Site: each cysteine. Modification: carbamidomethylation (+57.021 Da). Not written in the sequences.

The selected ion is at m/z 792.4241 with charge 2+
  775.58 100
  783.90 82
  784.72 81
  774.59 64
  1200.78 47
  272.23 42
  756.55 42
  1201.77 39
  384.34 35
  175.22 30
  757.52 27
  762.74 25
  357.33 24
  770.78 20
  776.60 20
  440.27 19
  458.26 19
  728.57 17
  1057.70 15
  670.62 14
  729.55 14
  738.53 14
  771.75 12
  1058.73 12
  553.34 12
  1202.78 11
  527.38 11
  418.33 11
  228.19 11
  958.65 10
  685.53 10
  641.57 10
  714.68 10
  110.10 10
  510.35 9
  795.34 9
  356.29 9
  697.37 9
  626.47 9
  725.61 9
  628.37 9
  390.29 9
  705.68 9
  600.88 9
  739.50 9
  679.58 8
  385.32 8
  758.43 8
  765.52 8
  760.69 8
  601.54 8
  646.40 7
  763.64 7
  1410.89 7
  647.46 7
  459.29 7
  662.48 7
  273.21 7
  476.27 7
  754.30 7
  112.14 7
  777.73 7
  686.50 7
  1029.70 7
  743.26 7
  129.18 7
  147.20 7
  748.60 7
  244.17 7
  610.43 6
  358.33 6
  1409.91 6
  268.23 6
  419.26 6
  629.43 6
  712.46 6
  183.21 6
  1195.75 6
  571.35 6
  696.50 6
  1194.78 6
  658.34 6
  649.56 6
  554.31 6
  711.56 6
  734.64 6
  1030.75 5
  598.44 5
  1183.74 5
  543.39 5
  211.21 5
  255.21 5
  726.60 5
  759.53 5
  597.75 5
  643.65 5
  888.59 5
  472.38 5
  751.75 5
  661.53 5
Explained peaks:
175.22: y1 +R
390.29: y3 +SQ
527.38: y4 +H
626.47: y5 +V
725.61: y6 +V
888.59: y7 +Y
1200.78: y10 +PTN
600.88: y10²⁺
228.19: b2 +VQ
384.34: b3 +R
696.50: b6 +PTN
958.65: b8 +YV
1057.70: b9 +V
1194.78: b10 +H
641.57: b11²⁺ +S
1409.91: b12 +Q
705.68: b12²⁺
510.35: y4-NH3
1183.74: y10-NH3
211.21: b2-NH3
356.29: a3
1029.70: a9
783.90: p-H2O²⁺
110.10: immonium H
385.32: b3+i
726.60: y6+i
1058.73: b9+i
1201.77: y10+i
Leading candidate: VQRPTNYVVHSQR
Conf.: confident, 99%
Formula: C68H110N24O20 | Theoretical neutral mass: 1582.8328 Da | Intensity explained: 31% | Cleavages seen: 9 of 12 | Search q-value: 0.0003 | Source protein: Uncharacterized protein (TGME49_291650, S8G8L9) | Protein positions: 3-15 | Measured neutral mass: 1582.834 Da

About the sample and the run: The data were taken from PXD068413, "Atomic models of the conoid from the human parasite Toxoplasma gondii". organism=Toxoplasma gondii. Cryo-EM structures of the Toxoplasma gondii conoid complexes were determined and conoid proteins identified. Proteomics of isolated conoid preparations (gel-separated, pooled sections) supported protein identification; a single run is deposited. The proteins had been digested by trypsin. Mass spectrometer: Orbitrap Eclipse. Low-resolution MS/MS; allow 0.5 m/z on fragment masses.